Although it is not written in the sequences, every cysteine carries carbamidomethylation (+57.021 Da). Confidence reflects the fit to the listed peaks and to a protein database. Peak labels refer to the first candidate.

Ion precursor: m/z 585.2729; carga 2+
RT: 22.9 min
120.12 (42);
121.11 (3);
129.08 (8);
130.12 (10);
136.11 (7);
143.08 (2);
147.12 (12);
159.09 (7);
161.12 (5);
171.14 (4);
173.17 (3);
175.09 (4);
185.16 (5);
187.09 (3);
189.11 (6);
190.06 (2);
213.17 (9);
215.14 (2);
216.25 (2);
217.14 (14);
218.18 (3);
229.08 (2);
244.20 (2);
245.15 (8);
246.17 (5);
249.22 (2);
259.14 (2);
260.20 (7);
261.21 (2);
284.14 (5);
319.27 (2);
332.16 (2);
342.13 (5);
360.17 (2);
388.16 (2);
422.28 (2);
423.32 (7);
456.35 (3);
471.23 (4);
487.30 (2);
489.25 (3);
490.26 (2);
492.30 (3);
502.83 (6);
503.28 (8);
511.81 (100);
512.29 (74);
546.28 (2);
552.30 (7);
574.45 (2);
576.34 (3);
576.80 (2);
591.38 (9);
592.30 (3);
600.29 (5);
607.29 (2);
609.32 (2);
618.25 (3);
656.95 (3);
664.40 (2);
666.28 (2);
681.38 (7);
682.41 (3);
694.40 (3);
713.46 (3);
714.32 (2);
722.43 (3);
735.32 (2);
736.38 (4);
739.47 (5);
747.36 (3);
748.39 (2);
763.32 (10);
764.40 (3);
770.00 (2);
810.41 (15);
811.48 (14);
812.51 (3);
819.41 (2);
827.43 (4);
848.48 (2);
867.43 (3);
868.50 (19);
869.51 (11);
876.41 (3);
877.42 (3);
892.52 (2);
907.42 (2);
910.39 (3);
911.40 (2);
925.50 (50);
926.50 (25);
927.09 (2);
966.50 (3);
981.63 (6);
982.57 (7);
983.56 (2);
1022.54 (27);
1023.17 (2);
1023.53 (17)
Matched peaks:
147.12 y1+
260.20 y2+
423.32 y3+
552.30 y4+
681.38 y5+
810.41 y6+
925.50 y7+
1022.54 y8+
511.81 y8++
245.15 b2+
360.17 b3+
489.25 b4+
618.25 b5+
747.36 b6+
910.39 b7+
129.08 y1-H2O+
130.12 y1-NH3+
342.13 b3-H2O+
471.23 b4-H2O+
600.29 b5-H2O+
217.14 a2+
136.11 immonium Y
682.41 y5+ isotope
911.40 b7+ isotope
926.50 y7+ isotope
Best match: FPDEEEYLK [0.99]
Modified residues: none
Chemical formula: C54H76N10O19
Calculated mass: 1168.5288 Da
Mass error: +2.1 ppm
Bonds covered: 8 of 8
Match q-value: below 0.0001
Taxon: Nitrosopumilus maritimus
Precursor neutral mass: 1168.531 Da
Stretches of unproven order: none

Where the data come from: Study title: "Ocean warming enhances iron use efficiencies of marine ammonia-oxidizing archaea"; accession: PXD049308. The sample is from Nitrosopumilus maritimus SCM1. Recorded for this sample: strain: SCM1; material: whole cells; medium: trace metal clean medium with 1 mM ammonia. The protease here was trypsin. Analysis was carried out on Orbitrap Fusion. The fragment scans are low resolution (about ±0.5 m/z).